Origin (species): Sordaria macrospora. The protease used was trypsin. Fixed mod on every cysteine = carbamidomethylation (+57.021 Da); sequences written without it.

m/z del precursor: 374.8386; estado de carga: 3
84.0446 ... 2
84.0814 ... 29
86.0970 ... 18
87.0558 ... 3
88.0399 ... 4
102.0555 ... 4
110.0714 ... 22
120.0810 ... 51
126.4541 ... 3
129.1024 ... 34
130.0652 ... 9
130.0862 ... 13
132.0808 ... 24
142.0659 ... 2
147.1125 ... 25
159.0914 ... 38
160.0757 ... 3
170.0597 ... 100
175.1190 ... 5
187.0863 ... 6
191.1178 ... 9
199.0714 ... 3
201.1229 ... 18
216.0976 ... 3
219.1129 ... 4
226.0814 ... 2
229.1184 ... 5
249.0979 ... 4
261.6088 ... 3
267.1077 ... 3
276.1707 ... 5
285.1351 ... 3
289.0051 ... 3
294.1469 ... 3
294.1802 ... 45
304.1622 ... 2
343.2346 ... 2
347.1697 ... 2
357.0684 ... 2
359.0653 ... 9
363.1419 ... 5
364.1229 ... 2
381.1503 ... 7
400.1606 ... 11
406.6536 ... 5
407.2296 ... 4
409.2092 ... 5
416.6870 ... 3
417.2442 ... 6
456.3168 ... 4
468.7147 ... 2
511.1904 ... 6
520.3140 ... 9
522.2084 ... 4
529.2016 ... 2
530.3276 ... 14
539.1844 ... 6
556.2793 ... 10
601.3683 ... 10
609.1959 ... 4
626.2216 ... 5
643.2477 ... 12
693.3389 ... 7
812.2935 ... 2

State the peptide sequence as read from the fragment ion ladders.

Charge 3+ and m/z 374.8386 put the neutral mass of the precursor at 1121.494 Da.

Reading the y ions from the C-terminus, with water plus a proton (19.018) as the start:
y1 147.1125: +128.0947 = K
y2 294.1802: +147.0677 = F
y3 409.2092: +115.0290 = D
y4 556.2793: +147.0701 = F
y5 693.3389: +137.0596 = H
From: last y ion; to: whole peptide (MH+); difference: 429.16 = a gap, not read here

Partial sequence: [429.16 Da]HFDFK.

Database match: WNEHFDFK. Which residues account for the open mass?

WNE accounts for the 429.16 gap (calc. 429.165).
Calculated mass 1121.493 Da; observed 1121.494 Da.

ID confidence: confident
Labelled peaks:
| m/z | ion |
|---|---|
| 84.0446 | E-H2O immonium |
| 84.0814 | K-NH3 immonium |
| 87.0558 | N immonium |
| 88.0399 | D immonium |
| 102.0555 | E immonium |
| 110.0714 | H immonium |
| 120.0810 | F immonium |
| 129.1024 | y1-H2O |
| 130.0862 | y1-NH3 |
| 147.1125 | y1 |
| 159.0914 | W immonium |
| 276.1707 | y2-H2O |
| 294.1802 | y2 |
| 347.1697 | y5++ |
| 363.1419 | internal NEH-H2O |
| 381.1503 | internal NEH |
| 400.1606 | internal HFD |
| 406.6536 | b6-NH3++ |
| 409.2092 | y3 |
| 468.7147 | y7++ |
| 529.2016 | internal EHFD |
| 556.2793 | y4 |
| 693.3389 | y5 |
| 812.2935 | b6-NH3 |